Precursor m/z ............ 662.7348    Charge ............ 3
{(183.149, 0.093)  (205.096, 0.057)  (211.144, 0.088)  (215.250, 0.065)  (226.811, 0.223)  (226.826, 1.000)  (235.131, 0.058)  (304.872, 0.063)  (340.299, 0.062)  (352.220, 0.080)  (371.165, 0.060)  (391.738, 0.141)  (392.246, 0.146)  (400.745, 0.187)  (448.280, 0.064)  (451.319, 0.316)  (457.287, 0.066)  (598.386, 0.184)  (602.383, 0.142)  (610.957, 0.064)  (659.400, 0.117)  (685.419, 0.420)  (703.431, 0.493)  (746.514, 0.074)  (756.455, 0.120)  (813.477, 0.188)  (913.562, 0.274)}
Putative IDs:
1. [TMTpro]-SPLTPIIFGASFK[TMTpro]: almost certain, 99%
Calculated mass: 1985.1847 Da
Precursor error: -1.1 ppm
Share of listed intensity explained: 52%
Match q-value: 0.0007
Protein match: Outer membrane protein beta-barrel domain-containing protein (Bd0293, Q6MR08)
Organism: Bdellovibrio bacteriovorus
Precursor neutral mass: 1985.183 Da
Order not fixed by the main ion series: P2-L3, P5-I6, I7-F8
Interpreted peaks: {"451.32": "y1", "598.39": "y2", "685.42": "y3", "756.46": "y4", "813.48": "y5", "392.25": "b1", "602.38": "b3", "703.43": "b4", "913.56": "b6", "183.15": "internal PL-CO", "205.10": "internal FG", "211.14": "internal PL"}

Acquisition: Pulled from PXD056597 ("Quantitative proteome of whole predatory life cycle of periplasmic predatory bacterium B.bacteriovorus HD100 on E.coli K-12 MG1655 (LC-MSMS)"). The sample was sourced from Bdellovibrio bacteriovorus HD100. Sample conditions: strain: HD100 and K-12 MG1655; material: cell pellet; genotype: wild type; medium: Ca/HEPES buffer. Cleavage enzyme: trypsin. MS used: Orbitrap Fusion Lumos.